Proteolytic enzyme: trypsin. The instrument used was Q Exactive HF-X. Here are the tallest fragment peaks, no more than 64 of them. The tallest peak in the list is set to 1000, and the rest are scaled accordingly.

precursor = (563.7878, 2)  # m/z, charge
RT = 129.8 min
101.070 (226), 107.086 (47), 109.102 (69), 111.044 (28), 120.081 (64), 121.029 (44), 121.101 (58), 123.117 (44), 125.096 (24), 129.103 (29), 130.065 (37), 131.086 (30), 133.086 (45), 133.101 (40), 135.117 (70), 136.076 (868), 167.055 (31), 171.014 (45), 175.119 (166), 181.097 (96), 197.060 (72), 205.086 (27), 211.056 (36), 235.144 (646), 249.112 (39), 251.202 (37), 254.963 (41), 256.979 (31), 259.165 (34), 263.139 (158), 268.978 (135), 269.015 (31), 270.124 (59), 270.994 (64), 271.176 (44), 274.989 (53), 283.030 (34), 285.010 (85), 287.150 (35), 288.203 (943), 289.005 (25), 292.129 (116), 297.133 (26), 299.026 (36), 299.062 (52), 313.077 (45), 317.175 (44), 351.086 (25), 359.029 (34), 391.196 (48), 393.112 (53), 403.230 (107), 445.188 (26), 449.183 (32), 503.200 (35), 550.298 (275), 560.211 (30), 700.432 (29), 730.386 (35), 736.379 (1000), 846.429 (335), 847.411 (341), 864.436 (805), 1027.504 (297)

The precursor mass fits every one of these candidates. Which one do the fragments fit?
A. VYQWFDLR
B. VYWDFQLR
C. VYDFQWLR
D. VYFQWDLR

The answer is A, VYQWFDLR. The matched b and y ions number 9 for A, 5 for B, 5 for C and 6 for D.

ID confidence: very strong, 99%
Peak identities:
- y5, 736.379
- y2, 288.203
- Imm-Y, 136.076
- y6, 864.436
- a2, 235.144
- y6-NH3, 847.411
- y6-H2O, 846.429
- y7, 1027.504
- y4, 550.298
- Imm-Q, 101.070
- y1, 175.119
- b2, 263.139
- int. YQ, 292.129
- y3, 403.230
- Imm-F, 120.081
- b3, 391.196
- y2-NH3, 271.176
- int. WFD, 449.183